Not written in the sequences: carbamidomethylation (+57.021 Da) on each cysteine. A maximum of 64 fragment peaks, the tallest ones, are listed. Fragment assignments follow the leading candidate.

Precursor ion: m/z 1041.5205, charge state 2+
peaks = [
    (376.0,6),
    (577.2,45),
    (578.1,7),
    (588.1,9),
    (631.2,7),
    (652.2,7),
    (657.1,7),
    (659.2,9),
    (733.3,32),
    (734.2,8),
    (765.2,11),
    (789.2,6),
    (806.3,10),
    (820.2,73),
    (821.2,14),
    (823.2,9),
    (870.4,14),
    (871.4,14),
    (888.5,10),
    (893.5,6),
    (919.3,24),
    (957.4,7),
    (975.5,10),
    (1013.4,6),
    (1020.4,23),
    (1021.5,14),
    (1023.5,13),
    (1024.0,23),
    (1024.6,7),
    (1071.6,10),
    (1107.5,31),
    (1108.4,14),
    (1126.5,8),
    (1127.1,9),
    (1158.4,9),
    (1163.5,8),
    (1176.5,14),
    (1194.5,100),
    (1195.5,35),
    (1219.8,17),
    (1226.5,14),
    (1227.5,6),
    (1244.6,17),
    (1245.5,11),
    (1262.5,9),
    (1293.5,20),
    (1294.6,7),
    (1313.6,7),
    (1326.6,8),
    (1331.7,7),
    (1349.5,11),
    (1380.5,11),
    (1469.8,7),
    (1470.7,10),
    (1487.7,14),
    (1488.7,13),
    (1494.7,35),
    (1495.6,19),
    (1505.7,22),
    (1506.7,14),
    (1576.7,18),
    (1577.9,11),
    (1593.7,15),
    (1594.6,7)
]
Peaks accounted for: [(577.2, "y(5)"), (733.3, "y(7) +GV"), (820.2, "y(8) +S"), (919.3, "y(9) +V"), (1020.4, "y(10) +T"), (1107.5, "y(11) +S"), (1194.5, "y(12) +S"), (1293.5, "y(13) +V"), (1380.5, "y(14) +S"), (1494.7, "y(15) +N"), (1593.7, "y(16) +V"), (376.0, "b(3) +FLD"), (789.2, "b(7)"), (888.5, "b(8) +V"), (975.5, "b(9) +S"), (1163.5, "b(11) +ST"), (1262.5, "b(12) +V"), (1349.5, "b(13) +S"), (1505.7, "b(15) +GV"), (1576.7, "b(16) +A"), (659.2, "y(6)-NH3"), (1176.5, "y(12)-H2O"), (870.4, "b(8)-H2O"), (871.4, "b(8)-NH3"), (957.4, "b(9)-H2O"), (1244.6, "b(12)-H2O"), (1331.7, "b(13)-H2O"), (1487.7, "b(15)-H2O"), (578.1, "y(5) isotope"), (734.2, "y(7) isotope"), (821.2, "y(8) isotope"), (1021.5, "y(10) isotope"), (1108.4, "y(11) isotope"), (1195.5, "y(12) isotope"), (1294.6, "y(13) isotope"), (1495.6, "y(15) isotope"), (1506.7, "b(15) isotope"), (1577.9, "b(16) isotope"), (1594.6, "y(16) isotope")]
Top hit: FLDIVNSVSSTVSGVADDTR (toss-up, 55%); alternatively FLDIVNSVSSTVSGVTDDAR (toss-up, 45%)
Precursor neutral mass: 2081.026 Da

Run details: Sample from Rhizobium cf. leguminosarum. The sample: material: whole cell lysate; treatment: sulfoquinovose. Digestion enzyme: trypsin. Measured on LTQ Orbitrap Elite (CID). Expect fragment mass errors of up to 0.5 m/z.